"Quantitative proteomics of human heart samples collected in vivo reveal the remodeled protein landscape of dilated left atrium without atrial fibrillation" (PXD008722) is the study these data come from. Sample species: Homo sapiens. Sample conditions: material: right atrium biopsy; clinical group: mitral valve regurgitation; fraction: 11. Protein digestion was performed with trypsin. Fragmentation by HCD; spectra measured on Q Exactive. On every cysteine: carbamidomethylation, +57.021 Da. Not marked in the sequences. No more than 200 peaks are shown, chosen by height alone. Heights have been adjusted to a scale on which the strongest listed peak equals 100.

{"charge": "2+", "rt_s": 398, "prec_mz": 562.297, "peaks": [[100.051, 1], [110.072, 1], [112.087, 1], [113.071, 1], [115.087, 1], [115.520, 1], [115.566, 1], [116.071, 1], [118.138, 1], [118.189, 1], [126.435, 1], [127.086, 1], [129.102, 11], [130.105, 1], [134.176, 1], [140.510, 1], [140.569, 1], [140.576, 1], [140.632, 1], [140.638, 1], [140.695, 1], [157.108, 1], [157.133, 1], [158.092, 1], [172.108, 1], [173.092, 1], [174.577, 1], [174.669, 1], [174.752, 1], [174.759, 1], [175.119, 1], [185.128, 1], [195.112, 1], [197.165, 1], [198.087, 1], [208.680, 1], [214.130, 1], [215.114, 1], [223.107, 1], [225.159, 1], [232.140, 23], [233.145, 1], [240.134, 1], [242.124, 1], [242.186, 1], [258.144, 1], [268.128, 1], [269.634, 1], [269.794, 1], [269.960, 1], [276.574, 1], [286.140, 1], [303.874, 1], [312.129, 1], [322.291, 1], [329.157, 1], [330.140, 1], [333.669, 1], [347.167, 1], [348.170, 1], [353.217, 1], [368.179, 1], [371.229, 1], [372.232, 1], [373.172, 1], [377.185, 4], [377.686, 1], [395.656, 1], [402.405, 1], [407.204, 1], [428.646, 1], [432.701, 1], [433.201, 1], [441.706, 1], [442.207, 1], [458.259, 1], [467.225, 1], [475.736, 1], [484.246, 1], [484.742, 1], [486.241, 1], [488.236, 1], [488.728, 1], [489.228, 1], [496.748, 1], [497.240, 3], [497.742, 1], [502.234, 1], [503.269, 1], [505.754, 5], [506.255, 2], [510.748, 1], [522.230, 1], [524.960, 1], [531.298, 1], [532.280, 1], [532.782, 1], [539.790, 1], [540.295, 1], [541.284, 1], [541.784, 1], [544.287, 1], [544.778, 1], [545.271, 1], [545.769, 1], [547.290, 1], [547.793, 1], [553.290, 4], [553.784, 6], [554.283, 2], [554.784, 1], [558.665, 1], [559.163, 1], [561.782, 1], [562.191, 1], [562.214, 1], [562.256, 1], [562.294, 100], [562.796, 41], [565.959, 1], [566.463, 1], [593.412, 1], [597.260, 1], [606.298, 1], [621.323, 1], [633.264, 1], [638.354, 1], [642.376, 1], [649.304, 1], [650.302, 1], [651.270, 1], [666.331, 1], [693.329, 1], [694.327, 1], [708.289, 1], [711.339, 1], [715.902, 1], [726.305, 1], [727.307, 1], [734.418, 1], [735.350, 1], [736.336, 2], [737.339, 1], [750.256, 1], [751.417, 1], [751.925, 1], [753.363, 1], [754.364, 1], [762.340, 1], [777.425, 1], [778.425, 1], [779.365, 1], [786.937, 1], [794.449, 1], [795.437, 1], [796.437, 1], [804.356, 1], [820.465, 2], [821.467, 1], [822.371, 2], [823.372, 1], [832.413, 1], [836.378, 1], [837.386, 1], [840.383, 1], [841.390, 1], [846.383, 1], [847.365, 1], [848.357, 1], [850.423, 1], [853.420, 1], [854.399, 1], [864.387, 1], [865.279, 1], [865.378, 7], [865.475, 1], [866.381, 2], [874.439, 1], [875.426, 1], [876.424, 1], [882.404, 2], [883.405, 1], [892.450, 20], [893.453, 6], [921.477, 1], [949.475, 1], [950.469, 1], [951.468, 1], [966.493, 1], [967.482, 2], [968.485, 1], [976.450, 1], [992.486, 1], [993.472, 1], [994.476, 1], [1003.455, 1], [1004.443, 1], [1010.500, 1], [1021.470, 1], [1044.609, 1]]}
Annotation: 175.119 y1 +R; 232.140 y2 +G; 347.167 y3 +N[+0.9840]; 503.269 y4 +R; 666.331 y5 +Y; 333.669 y5²⁺; 753.363 y6 +S; 377.185 y6²⁺; 882.404 y7 +E; 441.706 y7²⁺; 1010.500 y8 +K; 505.754 y8²⁺; 242.186 b2 +IK; 371.229 b3 +E; 458.259 b4 +S; 621.323 b5 +Y; 777.425 b6 +R; 892.450 b7 +N[+0.9840]; 949.475 b8 +G; 157.108 y1-H2O; 158.092 y1-NH3; 214.130 y2-H2O; 215.114 y2-NH3; 329.157 y3-H2O; 330.140 y3-NH3; 486.241 y4-NH3; 649.304 y5-NH3; 735.350 y6-H2O; 736.336 y6-NH3; 368.179 y6-H2O²⁺; 864.387 y7-H2O; 865.378 y7-NH3; 432.701 y7-H2O²⁺; 992.486 y8-H2O; 993.472 y8-NH3; 496.748 y8-H2O²⁺; 497.240 y8-NH3²⁺; 225.159 b2-NH3; 353.217 b3-H2O; 874.439 b7-H2O; 875.426 b7-NH3; 921.477 a8; 553.290 precursor-H2O²⁺; 553.784 precursor-NH3²⁺; 562.294 precursor²⁺; 240.134 int. KE-H2O; 258.144 int. KE; 407.204 int. SYR; 522.230 int. SYRN[+0.9840]; 112.087 R-NH3 immonium; 233.145 y2+i; 348.170 y3+i; 372.232 b3+i; 377.686 y6²⁺+i; 433.201 y7-H2O²⁺+i; 442.207 y7²⁺+i; 497.742 y8-NH3²⁺+i; 506.255 y8²⁺+i; 554.283 precursor-NH3²⁺+i; 554.784 precursor-NH3²⁺+2i; 562.796 precursor²⁺+i; 650.302 y5-NH3+i; 737.339 y6-NH3+i; 754.364 y6+i; 778.425 b6+i; 866.381 y7-NH3+i; 876.424 b7-NH3+i; 883.405 y7+i; 893.453 b7+i; 994.476 y8-NH3+i
Proposed peptides:
1. IKESYRN[+0.9840]GR	high, 99%
Modifications: deamidation on N7; Share of listed intensity explained: 84%; Cleavages seen: 8 of 8; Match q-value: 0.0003; From protein: ATP-dependent 6-phosphofructokinase, muscle type (PFKM, P08237); Taxon: Homo sapiens